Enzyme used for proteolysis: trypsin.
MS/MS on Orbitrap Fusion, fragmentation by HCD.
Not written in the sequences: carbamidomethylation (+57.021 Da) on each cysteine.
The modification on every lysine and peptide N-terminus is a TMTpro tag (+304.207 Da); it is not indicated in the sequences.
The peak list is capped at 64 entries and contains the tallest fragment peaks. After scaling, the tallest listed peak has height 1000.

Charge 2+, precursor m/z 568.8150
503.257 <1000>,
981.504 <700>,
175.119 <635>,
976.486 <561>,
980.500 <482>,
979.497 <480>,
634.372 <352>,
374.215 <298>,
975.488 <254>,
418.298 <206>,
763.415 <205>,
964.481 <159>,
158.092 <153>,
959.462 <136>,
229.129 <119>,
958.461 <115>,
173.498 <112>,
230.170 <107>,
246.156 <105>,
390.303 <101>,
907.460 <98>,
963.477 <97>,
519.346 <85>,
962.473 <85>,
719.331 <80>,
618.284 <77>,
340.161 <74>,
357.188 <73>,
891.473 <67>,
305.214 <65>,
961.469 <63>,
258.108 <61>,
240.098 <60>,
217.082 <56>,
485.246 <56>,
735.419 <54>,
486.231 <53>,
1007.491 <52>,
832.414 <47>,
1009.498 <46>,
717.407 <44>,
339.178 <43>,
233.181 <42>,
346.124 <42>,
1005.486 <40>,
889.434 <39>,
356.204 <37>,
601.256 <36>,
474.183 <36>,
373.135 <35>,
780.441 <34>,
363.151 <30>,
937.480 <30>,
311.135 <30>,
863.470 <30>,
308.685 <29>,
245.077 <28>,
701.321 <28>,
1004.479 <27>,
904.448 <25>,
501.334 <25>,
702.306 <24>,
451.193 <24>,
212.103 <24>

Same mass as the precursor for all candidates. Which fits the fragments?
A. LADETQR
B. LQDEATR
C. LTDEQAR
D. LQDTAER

Final answer: C, LTDEQAR. b and y ions that find a matching peak: 3 for A, 3 for B, 11 for C and 3 for D.

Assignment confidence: 0.99
Interpreted peaks: y1 175.119; y2 246.156; y3 374.215; y4 503.257; y5 618.284; y6 719.331; b1 418.298; b2 519.346; b3 634.372; b4 763.415; b5 891.473; y1-NH3 158.092; y2-NH3 229.129; y3-H2O 356.204; y3-NH3 357.188; y4-H2O 485.246; y4-NH3 486.231; y5-NH3 601.256; y6-H2O 701.321; y6-NH3 702.306; b2-H2O 501.334; a1 390.303; a4 735.419; internal TD 217.082; internal EQ-H2O 240.098; internal DE 245.077; internal EQ 258.108; internal TDE 346.124; internal DEQ 373.135; internal TDEQ 474.183; intact tag 305.214